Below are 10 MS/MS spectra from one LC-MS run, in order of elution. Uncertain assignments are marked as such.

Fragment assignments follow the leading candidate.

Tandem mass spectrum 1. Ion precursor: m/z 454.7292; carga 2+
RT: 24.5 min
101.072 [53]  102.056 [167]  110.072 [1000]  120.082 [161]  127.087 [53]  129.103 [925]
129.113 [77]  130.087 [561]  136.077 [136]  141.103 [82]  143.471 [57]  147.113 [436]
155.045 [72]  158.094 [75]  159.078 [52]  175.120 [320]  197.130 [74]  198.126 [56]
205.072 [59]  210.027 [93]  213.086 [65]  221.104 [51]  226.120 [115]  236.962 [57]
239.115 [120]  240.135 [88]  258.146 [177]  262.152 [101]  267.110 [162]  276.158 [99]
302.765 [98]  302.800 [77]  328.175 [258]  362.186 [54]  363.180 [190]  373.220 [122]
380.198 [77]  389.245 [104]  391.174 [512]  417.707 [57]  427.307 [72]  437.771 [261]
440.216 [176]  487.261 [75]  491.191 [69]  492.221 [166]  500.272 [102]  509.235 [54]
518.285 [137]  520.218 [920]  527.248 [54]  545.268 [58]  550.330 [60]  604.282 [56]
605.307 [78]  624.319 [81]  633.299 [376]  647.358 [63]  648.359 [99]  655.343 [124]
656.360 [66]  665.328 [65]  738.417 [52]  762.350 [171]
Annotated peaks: 147.113: y1 +K, 276.158: y2 +E, 389.245: y3 +L, 518.285: y4 +E, 605.307: y5 +S, 391.174: b3 +RM(+15.99)S, 520.218: b4 +E, 633.299: b5 +L, 762.350: b6 +E, 129.103: y1-H2O, 130.087: y1-NH3, 258.146: y2-H2O, 500.272: y4-H2O, 129.113: a1, 363.180: a3, 102.056: immonium E
Proposed peptide: RM(+15.99)SELEK
Estimated probability: 98%
Theoretical neutral mass: 907.4433 Da
Order taken from the database: R1-M2

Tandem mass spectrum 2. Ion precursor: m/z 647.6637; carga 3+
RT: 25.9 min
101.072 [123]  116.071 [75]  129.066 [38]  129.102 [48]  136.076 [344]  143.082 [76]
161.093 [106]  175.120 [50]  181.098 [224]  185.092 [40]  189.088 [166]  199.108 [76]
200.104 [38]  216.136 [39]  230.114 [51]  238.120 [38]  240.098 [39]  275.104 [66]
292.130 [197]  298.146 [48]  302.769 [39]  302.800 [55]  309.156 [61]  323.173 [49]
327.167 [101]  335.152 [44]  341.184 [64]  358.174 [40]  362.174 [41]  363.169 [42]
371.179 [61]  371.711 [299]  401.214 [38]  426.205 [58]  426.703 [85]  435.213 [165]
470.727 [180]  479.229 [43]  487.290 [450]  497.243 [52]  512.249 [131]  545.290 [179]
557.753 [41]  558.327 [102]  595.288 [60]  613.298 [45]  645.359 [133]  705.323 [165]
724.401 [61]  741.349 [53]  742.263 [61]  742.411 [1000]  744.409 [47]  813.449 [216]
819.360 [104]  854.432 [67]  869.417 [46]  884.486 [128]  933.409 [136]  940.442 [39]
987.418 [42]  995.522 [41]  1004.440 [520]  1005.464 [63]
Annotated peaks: 487.290: y5, 558.327: y6 +A, 645.359: y7 +S, 742.411: y8 +P, 371.711: y8²⁺, 813.449: y9 +A, 884.486: y10 +A, 189.088: b2 +ST, 129.102: y1-H2O, 724.401: y8-H2O, 995.522: y11-NH3, 497.243: b5-H2O, 161.093: a2, 309.156: internal PTQ-H2O, 327.167: internal PTQ, 341.184: internal PGSV, 358.174: internal QTQ, 512.249: internal PTQGQ, 613.298: internal PTQGQT, 101.072: immonium Q
Proposed peptide: STPTQGQTQQAAPSAPGSVK
Estimated probability: 90%
Theoretical neutral mass: 1939.9599 Da
From protein: Sidekick cell adhesion molecule 2 (Sdk2, A0A0G2K999)
Order taken from the database: S1-T2, P3-Q10, P16-K20
Probably co-isolated: YQANNC(+57.02)PIC(+57.02)R/2 at m/z 648.29, with 175.120: y1, 292.130: b2, 335.152: y2, 363.169: b3, 545.290: y4, 705.323: y5, 819.360: y6, 933.409: y7, 1004.440: y8

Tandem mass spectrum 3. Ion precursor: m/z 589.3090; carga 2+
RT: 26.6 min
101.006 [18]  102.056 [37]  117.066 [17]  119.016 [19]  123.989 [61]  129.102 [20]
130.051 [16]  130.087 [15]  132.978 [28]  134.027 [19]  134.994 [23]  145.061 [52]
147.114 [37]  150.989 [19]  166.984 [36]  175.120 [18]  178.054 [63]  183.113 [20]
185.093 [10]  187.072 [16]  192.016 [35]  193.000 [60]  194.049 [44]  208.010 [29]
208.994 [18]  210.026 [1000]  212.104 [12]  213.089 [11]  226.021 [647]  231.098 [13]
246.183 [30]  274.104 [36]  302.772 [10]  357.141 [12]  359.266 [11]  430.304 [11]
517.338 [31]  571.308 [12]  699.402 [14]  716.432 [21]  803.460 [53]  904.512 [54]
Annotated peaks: 147.114: y1 +K, 246.183: y2 +V, 359.266: y3 +I, 430.304: y4 +A, 517.338: y5 +S, 716.432: y7 +QA, 803.460: y8 +S, 904.512: y9 +T, 145.061: b2 +SG, 274.104: b3 +E, 129.102: y1-H2O, 130.087: y1-NH3, 699.402: y7-NH3, 357.141: b4-H2O, 117.066: a2, 102.056: immonium E
Proposed peptide: SGETSQASAIVK
Estimated probability: 90%
Theoretical neutral mass: 1176.5986 Da
Order taken from the database: S1-G2, Q6-A7

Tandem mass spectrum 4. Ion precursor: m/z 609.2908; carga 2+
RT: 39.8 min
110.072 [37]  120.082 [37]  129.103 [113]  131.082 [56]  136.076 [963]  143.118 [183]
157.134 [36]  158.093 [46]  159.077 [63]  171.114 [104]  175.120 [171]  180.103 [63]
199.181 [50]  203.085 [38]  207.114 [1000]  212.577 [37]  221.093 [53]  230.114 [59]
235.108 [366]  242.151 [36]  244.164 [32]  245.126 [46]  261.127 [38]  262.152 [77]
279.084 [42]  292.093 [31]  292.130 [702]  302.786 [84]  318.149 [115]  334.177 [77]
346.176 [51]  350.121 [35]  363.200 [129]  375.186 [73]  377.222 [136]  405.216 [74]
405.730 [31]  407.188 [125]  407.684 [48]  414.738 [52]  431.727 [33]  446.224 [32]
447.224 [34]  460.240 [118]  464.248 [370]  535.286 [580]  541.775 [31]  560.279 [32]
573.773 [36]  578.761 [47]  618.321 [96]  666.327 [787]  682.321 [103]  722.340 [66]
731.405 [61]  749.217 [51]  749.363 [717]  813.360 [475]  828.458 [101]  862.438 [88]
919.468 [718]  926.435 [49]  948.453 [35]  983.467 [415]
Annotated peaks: 175.120: y1 +R, 262.152: y2 +S, 363.200: y3 +T, 464.248: y4 +T, 535.286: y5 +A, 666.327: y6 +M, 813.360: y7 +M(+15.99), 407.188: y7²⁺, 983.467: y9 +GL, 573.773: y10²⁺ +Y, 235.108: b2 +AY, 292.130: b3 +G, 405.216: b4 +L, 158.093: y1-NH3, 245.126: y2-NH3, 346.176: y3-NH3, 447.224: y4-NH3, 749.363: y7-CH4SO, 375.186: y7-CH4SO²⁺, 919.468: y9-CH4SO, 541.775: y10-CH4SO²⁺, 207.114: a2, 377.222: a4, 143.118: internal GL-CO, 171.114: internal GL, 203.085: internal MA, 221.093: internal YG, 261.127: internal LM(+15.99), 279.084: internal M(+15.99)M, 318.149: internal GLM(+15.99), 334.177: internal YGL, 350.121: internal M(+15.99)MA, 136.076: immonium Y
Proposed peptide: AYGLM(+15.99)MATTSR
Estimated probability: 90%
Other contenders: AYGLMM(+15.99)ATTSR [10%]
The doubt is over which residue is modified.
Theoretical neutral mass: 1216.5580 Da
Order taken from the database: none

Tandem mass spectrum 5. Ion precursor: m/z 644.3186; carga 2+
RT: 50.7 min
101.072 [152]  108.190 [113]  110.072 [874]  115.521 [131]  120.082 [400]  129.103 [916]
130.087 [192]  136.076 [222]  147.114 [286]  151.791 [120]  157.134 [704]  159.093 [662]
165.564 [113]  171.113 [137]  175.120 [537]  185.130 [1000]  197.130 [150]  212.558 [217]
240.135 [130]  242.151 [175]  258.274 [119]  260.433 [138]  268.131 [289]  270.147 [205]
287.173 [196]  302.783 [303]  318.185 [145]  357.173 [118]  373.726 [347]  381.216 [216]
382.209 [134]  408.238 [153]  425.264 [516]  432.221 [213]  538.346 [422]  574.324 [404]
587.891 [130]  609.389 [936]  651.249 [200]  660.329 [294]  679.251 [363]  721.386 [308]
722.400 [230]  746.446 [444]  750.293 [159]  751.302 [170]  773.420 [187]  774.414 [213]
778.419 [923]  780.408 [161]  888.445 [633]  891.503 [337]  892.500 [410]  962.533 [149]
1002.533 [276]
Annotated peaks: 175.120: y1 +R, 425.264: y3 +HL, 538.346: y4 +L, 609.389: y5 +A, 746.446: y6 +H, 373.726: y6²⁺, 679.251: b5, 750.293: b6 +A, 408.238: y3-NH3, 101.072: immonium Q, 110.072: immonium H, 159.093: immonium W
Proposed peptide: (-17.03)-QDEWHALHLR
Estimated probability: 99%
Theoretical neutral mass: 1286.6156 Da
From protein: Transmembrane protein 178B (Tmem178b, A0A5F8MQ13)
Order taken from the database: Q1-W4, H8-L9

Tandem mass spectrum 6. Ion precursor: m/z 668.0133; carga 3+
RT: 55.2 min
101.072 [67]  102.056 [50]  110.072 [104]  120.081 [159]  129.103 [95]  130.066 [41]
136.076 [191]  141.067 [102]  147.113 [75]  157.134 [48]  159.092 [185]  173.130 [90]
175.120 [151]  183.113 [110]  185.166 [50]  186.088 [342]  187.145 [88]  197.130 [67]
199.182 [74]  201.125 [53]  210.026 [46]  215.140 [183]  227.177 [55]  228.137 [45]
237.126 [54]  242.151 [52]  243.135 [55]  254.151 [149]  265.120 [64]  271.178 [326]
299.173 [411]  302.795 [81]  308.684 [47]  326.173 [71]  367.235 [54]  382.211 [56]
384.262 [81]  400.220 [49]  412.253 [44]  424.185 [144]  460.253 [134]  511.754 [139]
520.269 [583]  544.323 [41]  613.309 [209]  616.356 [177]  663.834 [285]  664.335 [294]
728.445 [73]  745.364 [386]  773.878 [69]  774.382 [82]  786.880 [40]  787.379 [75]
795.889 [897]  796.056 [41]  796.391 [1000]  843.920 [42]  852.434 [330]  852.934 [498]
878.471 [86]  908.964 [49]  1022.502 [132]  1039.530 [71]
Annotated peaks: 175.120: y1 +R, 460.253: y4 +PST, 616.356: y5 +R, 308.684: y5²⁺, 1039.530: y9, 520.269: y9²⁺, 613.309: y10²⁺ +W, 663.834: y11²⁺ +T, 745.364: y12²⁺ +Y, 795.889: y13²⁺ +T, 852.434: y14²⁺ +I, 908.964: y15²⁺ +L, 186.088: b3 +GGA, 299.173: b4 +L, 412.253: b5 +I, 1022.502: y9-NH3, 511.754: y9-NH3²⁺, 786.880: y13-H2O²⁺, 787.379: y13-NH3²⁺, 843.920: y14-NH3²⁺, 271.178: a4, 384.262: a5, 187.145: internal IT-CO, 197.130: internal IT-H2O, 199.182: internal LI-CO, 215.140: internal IT, 227.177: internal LI, 237.126: internal TY-CO, 242.151: internal GAL, 265.120: internal TY, 424.185: internal PPND, 136.076: immonium Y, 159.092: immonium W, 664.335: y11²⁺ M+1, 796.391: y13²⁺ M+1, 852.934: y14²⁺ M+1
Proposed peptide: GGALITYTWPPNDRPSTR
Estimated probability: 99%
Theoretical neutral mass: 2001.0068 Da
Order taken from the database: G1-A3, P10-D13, P15-T17

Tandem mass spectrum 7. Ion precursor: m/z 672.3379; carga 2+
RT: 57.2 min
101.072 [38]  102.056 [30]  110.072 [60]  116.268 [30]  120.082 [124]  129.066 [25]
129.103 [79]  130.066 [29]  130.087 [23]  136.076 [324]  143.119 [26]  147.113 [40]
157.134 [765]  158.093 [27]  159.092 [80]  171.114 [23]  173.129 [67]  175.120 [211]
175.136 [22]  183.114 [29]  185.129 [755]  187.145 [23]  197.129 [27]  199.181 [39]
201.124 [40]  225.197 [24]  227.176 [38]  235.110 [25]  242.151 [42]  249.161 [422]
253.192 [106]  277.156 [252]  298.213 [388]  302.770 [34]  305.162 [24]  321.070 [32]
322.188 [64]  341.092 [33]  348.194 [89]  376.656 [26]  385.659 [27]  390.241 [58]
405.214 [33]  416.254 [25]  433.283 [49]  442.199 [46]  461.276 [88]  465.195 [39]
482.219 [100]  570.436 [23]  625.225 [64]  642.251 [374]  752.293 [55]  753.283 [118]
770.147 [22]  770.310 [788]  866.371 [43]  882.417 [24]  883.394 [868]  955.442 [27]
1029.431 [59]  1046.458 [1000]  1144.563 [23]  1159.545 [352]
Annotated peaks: 175.120: y1 +R, 322.188: y2 +F, 482.219: y3 +C(+57.02), 642.251: y4 +C(+57.02), 770.310: y5 +Q, 385.659: y5²⁺, 883.394: y6 +L, 442.199: y6²⁺, 1046.458: y7 +Y, 1159.545: y8 +I, 185.129: b2 +AI, 298.213: b3 +I, 461.276: b4 +Y, 158.093: y1-NH3, 305.162: y2-NH3, 465.195: y3-NH3, 625.225: y4-NH3, 753.283: y5-NH3, 866.371: y6-NH3, 1029.431: y7-NH3, 157.134: a2, 433.283: a4, 199.181: internal II-CO, 227.176: internal II, 242.151: internal LQ, 249.161: internal IY-CO, 277.156: internal IY, 321.070: internal C(+57.02)C(+57.02), 390.241: internal IIY, 405.214: internal YLQ, 101.072: immonium Q, 120.082: immonium F, 136.076: immonium Y
Proposed peptide: AIIYLQC(+57.02)C(+57.02)FR
Estimated probability: 99%
Theoretical neutral mass: 1342.6526 Da
From protein: Unconventional myosin-Va (Myo5a, Q9QYF3)
Order taken from the database: A1-I2

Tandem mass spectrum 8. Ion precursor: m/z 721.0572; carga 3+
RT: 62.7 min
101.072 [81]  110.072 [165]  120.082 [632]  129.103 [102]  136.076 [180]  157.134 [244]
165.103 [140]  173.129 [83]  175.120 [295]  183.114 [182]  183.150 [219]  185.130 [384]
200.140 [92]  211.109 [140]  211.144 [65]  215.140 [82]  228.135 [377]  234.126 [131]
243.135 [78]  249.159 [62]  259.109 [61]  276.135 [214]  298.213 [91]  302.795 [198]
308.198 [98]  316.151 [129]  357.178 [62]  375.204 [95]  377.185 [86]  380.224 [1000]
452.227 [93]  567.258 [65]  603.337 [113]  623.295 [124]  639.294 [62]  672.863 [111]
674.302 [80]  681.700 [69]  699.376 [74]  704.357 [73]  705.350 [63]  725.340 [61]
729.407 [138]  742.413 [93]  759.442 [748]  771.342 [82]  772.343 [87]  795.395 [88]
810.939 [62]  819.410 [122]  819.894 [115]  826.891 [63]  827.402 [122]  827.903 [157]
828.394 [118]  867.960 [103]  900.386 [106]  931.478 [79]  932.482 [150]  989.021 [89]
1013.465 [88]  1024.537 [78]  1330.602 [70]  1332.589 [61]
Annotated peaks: 175.120: y1 +R, 759.442: y6, 380.224: y6²⁺, 672.863: y12²⁺, 729.407: y13²⁺ +L, 810.939: y14²⁺ +Y, 867.960: y15²⁺ +N, 932.482: y16²⁺ +E, 989.021: y17²⁺ +L, 1024.537: y18²⁺ +A, 185.130: b2 +IA, 298.213: b3 +L, 742.413: y6-NH3, 157.134: a2, 215.140: internal LE-CO, 243.135: internal LE, 357.178: internal LEN, 101.072: immonium Q, 110.072: immonium H, 136.076: immonium Y
Proposed peptide: IALENYLAALQSDPPRPHR
Estimated probability: 99%
Theoretical neutral mass: 2160.1440 Da
Order taken from the database: A8-D13, P14-H18

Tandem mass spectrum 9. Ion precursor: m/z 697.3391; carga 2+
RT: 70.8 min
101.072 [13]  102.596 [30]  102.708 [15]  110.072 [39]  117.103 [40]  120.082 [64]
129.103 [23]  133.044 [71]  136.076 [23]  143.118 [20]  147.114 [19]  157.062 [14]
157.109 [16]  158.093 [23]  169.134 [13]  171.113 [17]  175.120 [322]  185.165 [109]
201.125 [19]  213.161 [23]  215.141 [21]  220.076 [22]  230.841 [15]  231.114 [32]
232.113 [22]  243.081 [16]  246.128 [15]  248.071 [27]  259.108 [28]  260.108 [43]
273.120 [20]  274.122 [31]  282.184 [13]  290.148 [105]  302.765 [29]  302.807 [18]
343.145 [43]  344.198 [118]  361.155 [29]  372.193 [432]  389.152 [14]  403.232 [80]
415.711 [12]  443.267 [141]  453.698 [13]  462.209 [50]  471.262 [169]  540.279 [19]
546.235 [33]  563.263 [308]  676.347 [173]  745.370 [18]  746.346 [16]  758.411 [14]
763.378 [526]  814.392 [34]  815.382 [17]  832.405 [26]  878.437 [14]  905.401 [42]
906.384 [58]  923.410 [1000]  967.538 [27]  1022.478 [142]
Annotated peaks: 175.120: y1 +R, 290.148: y2 +D, 403.232: y3 +L, 563.263: y4 +C(+57.02), 676.347: y5 +I, 763.378: y6 +S, 923.410: y7 +C(+57.02), 462.209: y7²⁺, 1022.478: y8 +V, 259.108: b2 +(-17.03)-QF, 372.193: b3 +L, 471.262: b4 +V, 157.109: y1-H2O, 158.093: y1-NH3, 273.120: y2-NH3, 546.235: y4-NH3, 745.370: y6-H2O, 746.346: y6-NH3, 905.401: y7-H2O, 906.384: y7-NH3, 453.698: y7-NH3²⁺, 231.114: a2, 344.198: a3, 443.267: a4, 185.165: internal LV-CO, 201.125: internal SI, 213.161: internal LV, 220.076: internal C(+57.02)S-CO, 232.113: internal VC(+57.02)-CO, 246.128: internal IC(+57.02)-CO, 248.071: internal C(+57.02)S, 260.108: internal VC(+57.02), 274.122: internal IC(+57.02), 343.145: internal C(+57.02)SI-H2O, 361.155: internal C(+57.02)SI, 389.152: internal C(+57.02)LD, 101.072: immonium Q, 120.082: immonium F, 133.044: immonium C(cam)
Proposed peptide: (-17.03)-QFLVC(+57.02)SIC(+57.02)LDR
Estimated probability: 99%
Theoretical neutral mass: 1392.6530 Da
Order taken from the database: Q1-F2

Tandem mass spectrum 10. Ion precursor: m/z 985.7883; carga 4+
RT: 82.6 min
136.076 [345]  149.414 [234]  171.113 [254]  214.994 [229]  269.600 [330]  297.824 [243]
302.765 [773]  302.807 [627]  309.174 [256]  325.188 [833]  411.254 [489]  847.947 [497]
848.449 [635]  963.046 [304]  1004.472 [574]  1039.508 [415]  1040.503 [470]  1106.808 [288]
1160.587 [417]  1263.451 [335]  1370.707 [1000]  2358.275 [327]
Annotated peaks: 411.254: y3 +HVR, 1004.472: y8, 1160.587: y10 +GV, 1370.707: y12 +PL, 847.947: y15²⁺ +PVQ, 1039.508: b9, 325.188: internal PVQ, 136.076: immonium Y, 848.449: y15²⁺ M+1, 1040.503: b9 M+1
Proposed peptide: TATNMMYLLLIGAQVLLGIGATPVQPLGVSYIDDHVR
Estimated probability: 60%

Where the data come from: Species in the dataset: Mus musculus and Rattus norvegicus. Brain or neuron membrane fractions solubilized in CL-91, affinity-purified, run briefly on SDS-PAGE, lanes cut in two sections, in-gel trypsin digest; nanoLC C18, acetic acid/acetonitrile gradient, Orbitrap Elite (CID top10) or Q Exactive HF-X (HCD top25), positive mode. Digestion protease: trypsin. Note that fragmentation was by HCD.